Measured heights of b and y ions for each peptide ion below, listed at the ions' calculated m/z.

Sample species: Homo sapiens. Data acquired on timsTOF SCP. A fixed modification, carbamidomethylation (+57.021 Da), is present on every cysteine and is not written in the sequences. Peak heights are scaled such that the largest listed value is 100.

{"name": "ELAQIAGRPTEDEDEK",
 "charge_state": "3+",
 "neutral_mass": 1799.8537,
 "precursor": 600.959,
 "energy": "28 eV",
 "data": [[442.230, 50.0, "b4"], [559.752, 99.1, "y9(2+)"], [588.262, 90.9, "y10(2+)"], [623.781, 77.3, "y11(2+)"], [744.352, 67.3, "y13(2+)"], [779.871, 92.7, "y14(2+)"], [962.395, 100.0, "y8"]]}

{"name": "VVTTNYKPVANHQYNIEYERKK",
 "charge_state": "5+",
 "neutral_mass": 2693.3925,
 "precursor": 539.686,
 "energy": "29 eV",
 "data": [[300.192, 48.0, "b3"], [426.732, 100.0, "y6(2+)"], [431.309, 54.0, "y3"], [483.274, 66.7, "y7(2+)"], [540.296, 70.7, "y8(2+)"], [560.352, 46.0, "y4"], [594.325, 88.7, "b11(2+)"], [621.828, 69.3, "y9(2+)"], [678.346, 56.0, "b6"], [723.415, 53.3, "y5"], [944.987, 60.0, "y15(2+)"], [1079.584, 39.3, "y8"]]}

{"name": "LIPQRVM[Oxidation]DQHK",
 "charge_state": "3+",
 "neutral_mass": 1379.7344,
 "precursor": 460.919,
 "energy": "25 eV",
 "data": [[227.175, 16.1, "b2"], [284.172, 18.1, "y2"], [387.184, 2.8, "y6(2+)"], [412.230, 17.0, "y3"], [465.235, 16.8, "y7(2+)"], [527.257, 20.2, "y4"], [529.264, 17.2, "y8(2+)"], [577.790, 100.0, "y9(2+)"], [634.332, 16.2, "y10(2+)"], [674.293, 12.7, "y5"], [773.361, 11.2, "y6"], [929.462, 9.8, "y7"]]}

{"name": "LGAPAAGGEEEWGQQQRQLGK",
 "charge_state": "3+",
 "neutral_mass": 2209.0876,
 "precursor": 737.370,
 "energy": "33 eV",
 "data": [[242.150, 100.0, "b3"], [339.203, 21.4, "b4"], [365.222, 7.9, "y6(2+)"], [410.240, 31.4, "b5"], [481.277, 67.9, "b6"], [521.791, 89.3, "y9(2+)"], [538.298, 72.8, "b7"], [601.378, 47.1, "y5"], [743.873, 50.0, "y12(2+)"], [836.906, 45.7, "y14(2+)"], [865.416, 70.0, "y15(2+)"], [883.416, 62.9, "b17(2+)"], [900.935, 40.0, "y16(2+)"], [936.453, 80.7, "y17(2+)"], [984.980, 65.0, "y18(2+)"], [1020.498, 70.7, "y19(2+)"], [1049.009, 62.1, "y20(2+)"]]}

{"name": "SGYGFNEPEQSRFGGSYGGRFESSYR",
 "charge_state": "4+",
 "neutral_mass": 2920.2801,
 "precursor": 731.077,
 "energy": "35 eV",
 "data": [[308.124, 38.8, "b3"], [365.146, 93.4, "b4"], [512.214, 67.8, "b5"], [529.754, 56.2, "y9(2+)"], [611.286, 100.0, "y10(2+)"], [626.257, 7.4, "b6"], [683.313, 52.9, "y12(2+)"], [755.299, 71.1, "b7"], [778.842, 24.0, "b14(2+)"], [807.353, 55.4, "b15(2+)"], [944.458, 27.3, "y7"], [1067.472, 7.4, "b20(2+)"]]}